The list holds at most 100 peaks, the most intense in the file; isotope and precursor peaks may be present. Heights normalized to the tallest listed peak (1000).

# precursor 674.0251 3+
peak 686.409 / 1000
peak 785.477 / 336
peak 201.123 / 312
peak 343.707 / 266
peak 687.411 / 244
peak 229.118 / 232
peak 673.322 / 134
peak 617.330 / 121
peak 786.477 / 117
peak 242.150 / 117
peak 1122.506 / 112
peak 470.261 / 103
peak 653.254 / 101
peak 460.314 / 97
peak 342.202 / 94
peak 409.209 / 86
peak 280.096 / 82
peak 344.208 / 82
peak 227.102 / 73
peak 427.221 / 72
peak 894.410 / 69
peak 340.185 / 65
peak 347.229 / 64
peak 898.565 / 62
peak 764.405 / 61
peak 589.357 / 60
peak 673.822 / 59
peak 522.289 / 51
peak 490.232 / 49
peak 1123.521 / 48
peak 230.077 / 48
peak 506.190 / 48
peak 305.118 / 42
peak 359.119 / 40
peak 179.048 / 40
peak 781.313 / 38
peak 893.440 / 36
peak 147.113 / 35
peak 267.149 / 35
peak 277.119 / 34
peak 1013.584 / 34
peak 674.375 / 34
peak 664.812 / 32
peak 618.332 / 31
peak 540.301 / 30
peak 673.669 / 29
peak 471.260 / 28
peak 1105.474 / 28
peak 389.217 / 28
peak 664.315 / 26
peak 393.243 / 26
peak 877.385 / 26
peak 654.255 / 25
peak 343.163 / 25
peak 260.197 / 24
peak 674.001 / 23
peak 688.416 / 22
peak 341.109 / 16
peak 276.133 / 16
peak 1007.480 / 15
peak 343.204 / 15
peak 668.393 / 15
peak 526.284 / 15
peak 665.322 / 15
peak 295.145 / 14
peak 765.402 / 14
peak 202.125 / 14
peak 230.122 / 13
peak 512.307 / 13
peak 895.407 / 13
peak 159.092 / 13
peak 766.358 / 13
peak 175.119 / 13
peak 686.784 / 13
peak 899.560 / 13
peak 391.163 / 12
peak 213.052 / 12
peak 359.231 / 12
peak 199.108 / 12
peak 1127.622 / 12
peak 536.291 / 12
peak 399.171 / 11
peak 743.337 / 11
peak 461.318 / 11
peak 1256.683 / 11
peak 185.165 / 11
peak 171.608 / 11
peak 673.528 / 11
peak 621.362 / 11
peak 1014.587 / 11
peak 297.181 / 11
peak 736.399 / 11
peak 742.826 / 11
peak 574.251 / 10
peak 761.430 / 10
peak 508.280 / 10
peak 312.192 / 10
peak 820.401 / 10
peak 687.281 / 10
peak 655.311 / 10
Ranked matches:
- DILQFFENDIVPELSIK - 0.99
Mass error: -1.5 ppm | Explained intensity: 77% | Bond coverage: 15 of 16 | Taxon: Psylliodes chrysocephalus | Order taken from the database: D1-I2
Assigned peaks: 147.11 y1+, 199.11 internal PE-CO, 201.12 a2+, 202.13 a2+ isotope, 227.10 internal PE, 229.12 b2+, 230.08 internal ND, 230.12 b2+ isotope, 242.15 internal LQ, 260.20 y2+, 267.15 internal FF-CO, 276.13 internal QF, 277.12 internal FE, 295.15 internal FF, 340.19 internal PEL, 341.11 internal END-H2O, 342.20 b3+, 343.16 internal NDI, 343.20 b3+ isotope, 343.71 y6++, 344.21 y6++ isotope, 347.23 y3+, 359.12 internal END, 389.22 internal LQF, 391.16 internal FEN, 393.24 y7++, 427.22 internal PELS, 460.31 y4+, 461.32 y4+ isotope, 470.26 b4+, 471.26 b4+ isotope, 506.19 internal FEND, 536.29 internal LQFF, 540.30 internal PELSI, 589.36 y5+, 617.33 b5+, 618.33 b5+ isotope, 668.39 y6-H2O+, 686.41 y6+, 687.41 y6+ isotope, 688.42 y6+ 2nd isotope, 736.40 a6+, 764.41 b6+, 765.40 b6+ isotope, 785.48 y7+, 786.48 y7+ isotope, 893.44 b7+, 898.57 y8+, 1007.48 b8+, 1013.58 y9+, 1014.59 y9+ isotope, 1105.47 b9-NH3+, 1122.51 b9+, 1127.62 y10+, 1256.68 y11+

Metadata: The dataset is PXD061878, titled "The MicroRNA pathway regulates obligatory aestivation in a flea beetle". Derived from Psylliodes chrysocephalus. Conditions of this sample: material: whole body, adult females (pool of 4). Digestion: trypsin. Data were collected with HCD fragmentation on Q Exactive.